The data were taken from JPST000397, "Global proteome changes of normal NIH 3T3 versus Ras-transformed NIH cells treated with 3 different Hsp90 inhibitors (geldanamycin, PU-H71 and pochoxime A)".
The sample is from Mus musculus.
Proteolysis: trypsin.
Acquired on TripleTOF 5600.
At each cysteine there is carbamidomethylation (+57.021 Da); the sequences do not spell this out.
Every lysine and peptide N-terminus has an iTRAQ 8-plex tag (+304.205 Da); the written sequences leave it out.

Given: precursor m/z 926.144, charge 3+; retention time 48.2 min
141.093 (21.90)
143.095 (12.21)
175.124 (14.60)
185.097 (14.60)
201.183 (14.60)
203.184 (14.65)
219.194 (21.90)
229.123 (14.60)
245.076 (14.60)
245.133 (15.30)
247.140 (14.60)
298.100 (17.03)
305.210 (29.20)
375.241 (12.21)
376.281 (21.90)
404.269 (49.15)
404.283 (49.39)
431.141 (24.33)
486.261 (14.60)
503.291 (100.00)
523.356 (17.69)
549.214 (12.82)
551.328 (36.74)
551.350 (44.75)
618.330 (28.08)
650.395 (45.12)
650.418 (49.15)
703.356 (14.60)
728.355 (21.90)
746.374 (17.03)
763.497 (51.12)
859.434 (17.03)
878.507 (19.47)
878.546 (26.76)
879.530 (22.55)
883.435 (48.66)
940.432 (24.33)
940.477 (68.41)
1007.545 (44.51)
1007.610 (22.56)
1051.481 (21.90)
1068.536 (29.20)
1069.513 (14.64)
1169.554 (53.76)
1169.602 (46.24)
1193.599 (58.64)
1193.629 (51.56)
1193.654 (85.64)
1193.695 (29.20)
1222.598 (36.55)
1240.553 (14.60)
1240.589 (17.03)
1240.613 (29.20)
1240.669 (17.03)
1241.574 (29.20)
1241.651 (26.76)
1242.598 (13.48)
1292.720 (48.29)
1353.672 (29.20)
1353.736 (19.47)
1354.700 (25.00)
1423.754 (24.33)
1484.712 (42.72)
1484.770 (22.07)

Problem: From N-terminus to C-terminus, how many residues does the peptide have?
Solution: A total of 22 residues.

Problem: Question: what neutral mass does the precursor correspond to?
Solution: Taking the proton mass 1.00728 off the m/z and then multiplying by 3 gives 2775.410 Da.

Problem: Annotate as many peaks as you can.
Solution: [(375.241, "y3"), (503.291, "y4"), (618.330, "y5"), (746.374, "y6"), (883.435, "y7"), (940.477, "y8"), (1068.536, "y9"), (1169.554, "y10"), (1240.613, "y11"), (1353.672, "y12"), (1484.712, "y13"), (404.283, "b1"), (551.350, "b2"), (650.418, "b3"), (763.497, "b4"), (878.546, "b5"), (1193.629, "b8"), (1292.720, "b9"), (1423.754, "b10"), (486.261, "y4-NH3"), (728.355, "y6-H2O"), (1051.481, "y9-NH3"), (1222.598, "y11-H2O"), (376.281, "a1"), (523.356, "a2"), (245.076, "int DE"), (245.133, "int MI"), (431.141, "int DEAD"), (305.210, "whole tag")]

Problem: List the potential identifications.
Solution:
1) VFVLDEADVMIATQGHQDQSIR - almost certain

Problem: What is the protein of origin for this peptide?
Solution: ATP-dependent RNA helicase DDX19A (Ddx19a, Q61655), residues 237 to 258 (other genes whose proteins hold it: 1).